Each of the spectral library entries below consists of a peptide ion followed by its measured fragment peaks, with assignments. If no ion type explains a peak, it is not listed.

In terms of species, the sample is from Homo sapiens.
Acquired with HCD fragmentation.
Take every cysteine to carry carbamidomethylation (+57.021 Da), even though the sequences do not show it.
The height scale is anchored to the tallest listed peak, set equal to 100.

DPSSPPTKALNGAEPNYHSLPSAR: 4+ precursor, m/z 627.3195
mz: 571.29, int: 100 (y10²⁺)
mz: 756.86, int: 65 (y14²⁺)
mz: 699.84, int: 58 (y13²⁺)
mz: 1141.58, int: 53 (y10)
mz: 430.24, int: 47 (y4)
mz: 630.36, int: 46 (y6)
mz: 767.42, int: 34 (y7)
mz: 185.09, int: 28 (a2)
mz: 272.12, int: 22 (a3)
mz: 813.40, int: 19 (y15²⁺)
mz: 848.92, int: 16 (y16²⁺)
mz: 748.35, int: 14 (y14-NH3²⁺)
mz: 543.33, int: 14 (y5)
mz: 567.28, int: 12 (internal PSSPPT)
mz: 930.48, int: 12 (y8)
mz: 671.33, int: 12 (y12²⁺)
mz: 243.11, int: 10 (internal NGA)
mz: 175.12, int: 9 (y1)
mz: 212.10, int: 9 (internal PN)
mz: 372.15, int: 9 (internal NGAE)
mz: 369.18, int: 8 (internal PSSP)
mz: 384.21, int: 8 (y7²⁺)
mz: 805.39, int: 7 (y15-NH3²⁺ 13C)
mz: 635.81, int: 7 (y11²⁺)
mz: 840.41, int: 7 (y16-NH3²⁺)
mz: 562.29, int: 7 (y10-H2O²⁺)
mz: 185.13, int: 7 (internal AL)
mz: 804.89, int: 6 (y15-NH3²⁺)
mz: 625.37, int: 6 (internal PTKALN)
mz: 747.86, int: 6 (y14-H2O²⁺)
mz: 1270.62, int: 5 (y11)
mz: 1044.52, int: 5 (y9)
mz: 465.74, int: 5 (y8²⁺)
mz: 427.27, int: 5 (internal KALN)
mz: 228.13, int: 5 (internal LN)
mz: 466.23, int: 5 (internal PSSPP)
mz: 375.17, int: 5 (internal PNY)
mz: 562.78, int: 5 (y10-NH3²⁺)
Chance of being right: 90%

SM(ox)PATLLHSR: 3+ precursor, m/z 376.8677
mz: 726.43, int: 100 (y6)
mz: 512.30, int: 64 (y4)
mz: 399.21, int: 61 (y3)
mz: 169.10, int: 51 (internal PA)
mz: 797.47, int: 51 (y7)
mz: 447.76, int: 50 (y8²⁺)
mz: 141.10, int: 49 (internal PA-CO)
mz: 625.38, int: 42 (y5)
mz: 270.15, int: 30 (internal PAT)
mz: 262.15, int: 25 (y2)
mz: 438.76, int: 25 (y8-H2O²⁺)
mz: 175.12, int: 22 (y1)
mz: 110.07, int: 22 (Imm-H)
mz: 235.08, int: 20 (b2)
mz: 354.71, int: 13 (y6-H2O²⁺)
mz: 200.11, int: 12 (y3²⁺)
mz: 363.72, int: 12 (y6²⁺)
mz: 779.46, int: 12 (y7-H2O)
mz: 252.14, int: 11 (internal PAT-H2O)
mz: 298.85, int: 11 (y8³⁺)
mz: 355.53, int: 10 (precursor-CH4SO³⁺)
mz: 383.23, int: 10 (internal PATL)
mz: 256.65, int: 8 (y4²⁺)
mz: 187.15, int: 8 (internal TL-CO)
mz: 171.08, int: 4 (b2-CH4SO)
mz: 251.15, int: 4 (internal LH)
mz: 215.14, int: 4 (internal TL)
mz: 382.19, int: 4 (y3-NH3)
mz: 608.35, int: 4 (y5-NH3)
mz: 390.23, int: 4 (y7-H2O²⁺)
mz: 225.10, int: 3 (internal HS)
mz: 173.09, int: 2 (internal AT)
mz: 197.13, int: 2 (internal TL-H2O)
Chance of being right: 99%

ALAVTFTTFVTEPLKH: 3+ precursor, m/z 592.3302
mz: 157.13, int: 100 (a2)
mz: 185.13, int: 65 (b2)
mz: 256.17, int: 31 (b3)
mz: 120.08, int: 27 (Imm-F)
mz: 156.08, int: 25 (y1)
mz: 339.24, int: 24 (internal PLK)
mz: 143.12, int: 23 (internal AV-CO)
mz: 711.38, int: 23 (y12²⁺ 13C)
mz: 494.31, int: 23 (y4)
mz: 823.47, int: 22 (y7)
mz: 724.39, int: 22 (y6)
mz: 970.53, int: 22 (y8)
mz: 1172.63, int: 21 (y10)
mz: 710.88, int: 21 (y12²⁺)
mz: 1071.58, int: 17 (y9)
mz: 221.13, int: 16 (internal TF-CO)
mz: 173.13, int: 15 (internal VT-CO)
mz: 249.12, int: 15 (internal TF)
mz: 201.12, int: 14 (internal VT)
mz: 171.11, int: 13 (internal AV)
mz: 795.93, int: 11 (y14²⁺)
mz: 586.82, int: 10 (y10²⁺)
mz: 760.41, int: 9 (y13²⁺)
mz: 332.16, int: 9 (internal TFT-H2O)
mz: 211.14, int: 8 (internal PL)
mz: 660.35, int: 8 (y11²⁺)
mz: 1319.70, int: 8 (y11)
mz: 272.16, int: 8 (internal AVT)
mz: 254.15, int: 7 (internal AVT-H2O)
mz: 284.17, int: 4 (y2)
mz: 110.07, int: 4 (Imm-H)
mz: 623.35, int: 4 (y5)
mz: 702.38, int: 4 (y12-H2O²⁺ 13C)
mz: 327.24, int: 3 (a4)
mz: 350.17, int: 3 (internal TFT)
mz: 355.23, int: 3 (b4)
mz: 701.87, int: 3 (y12-H2O²⁺)
mz: 242.19, int: 2 (internal LK)
Chance of being right: 99%

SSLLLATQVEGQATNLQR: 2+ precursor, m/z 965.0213
mz: 1016.51, int: 100 (y9)
mz: 1344.68, int: 98 (y12)
mz: 1415.73, int: 89 (y13)
mz: 1115.58, int: 86 (y10)
mz: 887.47, int: 78 (y8)
mz: 1243.65, int: 68 (y11)
mz: 401.24, int: 52 (b4)
mz: 288.16, int: 51 (b3)
mz: 270.14, int: 49 (b3-H2O)
mz: 702.39, int: 32 (y6)
mz: 101.07, int: 29 (Imm-Q)
mz: 175.12, int: 29 (y1)
mz: 1528.80, int: 25 (y14)
mz: 1397.71, int: 12 (y13-H2O)
mz: 303.18, int: 12 (y2)
mz: 383.23, int: 11 (b4-H2O)
mz: 631.35, int: 10 (y5)
mz: 514.32, int: 8 (b5)
mz: 530.31, int: 8 (y4)
mz: 416.26, int: 8 (y3)
mz: 201.12, int: 8 (internal SL)
mz: 1327.67, int: 7 (y12-NH3)
mz: 895.53, int: 7 (b9-H2O)
mz: 1226.62, int: 7 (y11-NH3)
mz: 614.33, int: 7 (y5-NH3)
mz: 230.11, int: 6 (internal TQ)
mz: 242.15, int: 6 (internal LQ)
Chance of being right: 90%

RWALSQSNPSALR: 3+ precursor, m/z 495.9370
mz: 543.33, int: 100 (y5)
mz: 527.31, int: 41 (b4)
mz: 272.17, int: 28 (y5²⁺)
mz: 414.23, int: 26 (b3)
mz: 446.27, int: 23 (y4)
mz: 614.34, int: 21 (b5)
mz: 596.33, int: 19 (b5-H2O)
mz: 744.40, int: 17 (y7)
mz: 742.40, int: 16 (b6)
mz: 657.37, int: 13 (y6)
mz: 811.42, int: 12 (b7-H2O)
mz: 499.32, int: 11 (a4)
mz: 175.12, int: 11 (y1)
mz: 829.43, int: 10 (b7)
mz: 943.48, int: 9 (b8)
mz: 359.24, int: 8 (y3)
mz: 714.41, int: 6 (a6)
mz: 525.32, int: 6 (y5-H2O)
mz: 216.10, int: 5 (internal SQ)
mz: 198.09, int: 5 (internal SQ-H2O)
mz: 801.44, int: 5 (a7)
mz: 386.23, int: 4 (a3)
mz: 586.35, int: 4 (a5)
mz: 298.67, int: 4 (b5-H2O²⁺)
mz: 288.20, int: 4 (y2)
mz: 256.13, int: 3 (internal PSA)
mz: 406.22, int: 3 (b7-H2O²⁺)
mz: 727.38, int: 3 (y7-NH3)
mz: 915.48, int: 3 (a8)
mz: 307.68, int: 3 (b5²⁺)
mz: 202.08, int: 3 (internal SN)
mz: 362.70, int: 3 (b6-H2O²⁺)
mz: 926.45, int: 3 (b8-NH3)
mz: 271.18, int: 3 (y2-NH3)
mz: 343.19, int: 2 (b2)
mz: 238.12, int: 2 (internal PSA-H2O)
mz: 369.21, int: 2 (internal PSAL)
mz: 640.34, int: 2 (y6-NH3)
mz: 264.16, int: 2 (b4²⁺)
mz: 158.09, int: 2 (y1-NH3)
mz: 157.11, int: 2 (y1-H2O)
mz: 185.09, int: 2 (internal PS)
mz: 726.39, int: 2 (y7-H2O)
mz: 342.22, int: 2 (y3-NH3)
mz: 167.08, int: 1 (internal PS-H2O)
mz: 157.10, int: 1 (internal PS-CO)
mz: 427.73, int: 1 (y8-H2O²⁺)
mz: 925.46, int: 1 (b8-H2O)
mz: 724.39, int: 1 (b6-H2O)
mz: 184.07, int: 1 (internal SN-H2O)
mz: 725.38, int: 1 (b6-NH3)
mz: 855.43, int: 1 (y8-NH3)
mz: 872.47, int: 1 (y8)
mz: 326.16, int: 1 (b2-NH3)
Chance of being right: 99%

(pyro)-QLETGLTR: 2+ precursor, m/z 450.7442
mz: 446.27, int: 100 (y4)
mz: 547.32, int: 91 (y5)
mz: 197.13, int: 63 (a2)
mz: 276.17, int: 56 (y2)
mz: 658.35, int: 30 (y6-H2O)
mz: 225.12, int: 27 (b2)
mz: 175.12, int: 26 (y1)
mz: 389.25, int: 22 (y3)
mz: 676.36, int: 18 (y6)
mz: 213.09, int: 16 (internal ET-H2O)
mz: 494.22, int: 12 (b5-H2O)
mz: 259.14, int: 11 (y2-NH3)
mz: 441.74, int: 10 (precursor-H2O²⁺)
mz: 354.17, int: 10 (b3)
mz: 437.20, int: 10 (b4-H2O)
mz: 231.10, int: 6 (internal ET)
mz: 455.21, int: 6 (b4)
mz: 529.31, int: 5 (y5-H2O)
mz: 274.16, int: 4 (y5²⁺)
mz: 158.09, int: 3 (y1-NH3)
mz: 215.14, int: 3 (internal LT)
mz: 429.24, int: 3 (y4-NH3)
mz: 143.12, int: 2 (internal GL-CO)
mz: 386.22, int: 2 (y7-H2O²⁺)
mz: 326.17, int: 2 (a3)
mz: 258.16, int: 2 (y2-H2O)
mz: 428.26, int: 2 (y4-H2O)
mz: 171.11, int: 1 (internal GL)
mz: 512.23, int: 1 (b5)
mz: 203.10, int: 1 (internal ET-CO)
mz: 214.63, int: 1 (y4-H2O²⁺)
mz: 371.24, int: 1 (y3-H2O)
mz: 272.16, int: 1 (internal TGL)
mz: 265.16, int: 1 (y5-H2O²⁺)
Chance of being right: 99%